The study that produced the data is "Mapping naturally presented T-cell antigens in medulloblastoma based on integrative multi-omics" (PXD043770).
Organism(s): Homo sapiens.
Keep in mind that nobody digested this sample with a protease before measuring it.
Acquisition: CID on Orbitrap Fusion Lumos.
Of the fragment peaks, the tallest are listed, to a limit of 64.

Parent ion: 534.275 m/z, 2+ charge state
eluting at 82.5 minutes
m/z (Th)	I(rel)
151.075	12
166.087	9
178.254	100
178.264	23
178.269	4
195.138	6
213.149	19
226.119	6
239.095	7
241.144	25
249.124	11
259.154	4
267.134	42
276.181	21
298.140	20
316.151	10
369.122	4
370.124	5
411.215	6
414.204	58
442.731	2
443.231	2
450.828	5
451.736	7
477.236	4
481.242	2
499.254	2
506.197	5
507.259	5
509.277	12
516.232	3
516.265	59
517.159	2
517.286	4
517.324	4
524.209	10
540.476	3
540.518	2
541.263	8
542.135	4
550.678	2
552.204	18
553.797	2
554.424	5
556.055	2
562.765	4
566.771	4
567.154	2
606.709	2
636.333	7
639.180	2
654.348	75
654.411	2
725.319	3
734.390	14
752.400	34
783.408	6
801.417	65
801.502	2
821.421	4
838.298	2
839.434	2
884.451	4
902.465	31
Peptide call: EVSPQLFTF
Chance of being right: 99%
Modified residues: none
Chemical formula: C51H74N10O15
Explained intensity: 50%
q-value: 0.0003
Protein: Kinesin-like protein KIF2A (KIF2A, O00139)
Residues: 602-610
Precursor neutral mass: 1066.535 Da
Order taken from the database: E1-V2, P4-Q5
Assigned peaks:
166.087 y1
267.134 y2
414.204 y3
752.400 y6
839.434 y7
316.151 b3
541.263 b5
654.348 b6
801.417 b7
902.465 b8
249.124 y2-H2O
509.277 y4-H2O
734.390 y6-H2O
821.421 y7-H2O
298.140 b3-H2O
636.333 b6-H2O
783.408 b7-H2O
884.451 b8-H2O
226.119 internal PQ